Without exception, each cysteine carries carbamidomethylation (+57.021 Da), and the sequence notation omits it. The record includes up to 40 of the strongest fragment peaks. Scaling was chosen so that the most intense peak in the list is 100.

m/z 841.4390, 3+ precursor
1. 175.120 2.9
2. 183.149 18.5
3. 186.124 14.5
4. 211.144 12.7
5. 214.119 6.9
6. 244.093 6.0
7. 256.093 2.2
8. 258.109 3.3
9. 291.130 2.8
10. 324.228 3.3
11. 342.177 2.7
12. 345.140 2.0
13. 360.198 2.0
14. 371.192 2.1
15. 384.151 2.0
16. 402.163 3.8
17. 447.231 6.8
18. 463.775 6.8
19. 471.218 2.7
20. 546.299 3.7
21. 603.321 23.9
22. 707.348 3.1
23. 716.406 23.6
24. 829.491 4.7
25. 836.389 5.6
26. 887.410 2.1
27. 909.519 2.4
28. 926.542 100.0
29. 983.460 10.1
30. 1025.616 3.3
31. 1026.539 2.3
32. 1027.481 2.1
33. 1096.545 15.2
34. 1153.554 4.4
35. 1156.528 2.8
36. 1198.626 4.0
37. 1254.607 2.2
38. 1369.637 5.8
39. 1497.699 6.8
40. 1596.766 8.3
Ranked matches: {"NVQEVHEFLGTDQVPILGVSANR": "99%"}
PTMs: none
Formula: C110H176N32O36
Calculated mass: 2521.2925 Da
Precursor mass error: +1.1 ppm
Intensity explained: 94%
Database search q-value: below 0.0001
Source protein: G domain-containing protein (LtaPh_3232400, A0A640KQH9)
Position in protein: 267-289
Organism: Leishmania tarentolae
Precursor neutral mass: 2521.295 Da
Order taken from the database: N1-V2, V5-H6, A21-N22
Assignments: y1 at 175.120 | internal PI-CO at 183.149 | a2 at 186.124 | internal PI at 211.144 | b2 at 214.119 | internal DQ at 244.093 | internal QE at 258.109 | internal PIL at 324.228 | b3 at 342.177 | internal TDQ at 345.140 | y3 at 360.198 | internal GTDQ at 402.163 | y4 at 447.231 | y9²⁺ at 463.775 | b4 at 471.218 | y5 at 546.299 | y6 at 603.321 | b6 at 707.348 | y7 at 716.406 | y8 at 829.491 | b7 at 836.389 | y9-NH3 at 909.519 | y9 at 926.542 | b8 at 983.460 | y10 at 1025.616 | y19²⁺ at 1026.539 | b9 at 1096.545 | b10 at 1153.554 | b11 at 1254.607 | b12 at 1369.637 | b13 at 1497.699 | b14 at 1596.766

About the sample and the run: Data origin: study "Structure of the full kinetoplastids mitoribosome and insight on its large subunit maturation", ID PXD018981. Species in the dataset: Leishmania tarentolae and Trypanosoma cruzi cruzi. Digestion enzyme: trypsin. The instrument was Q Exactive, and the fragmentation method was HCD.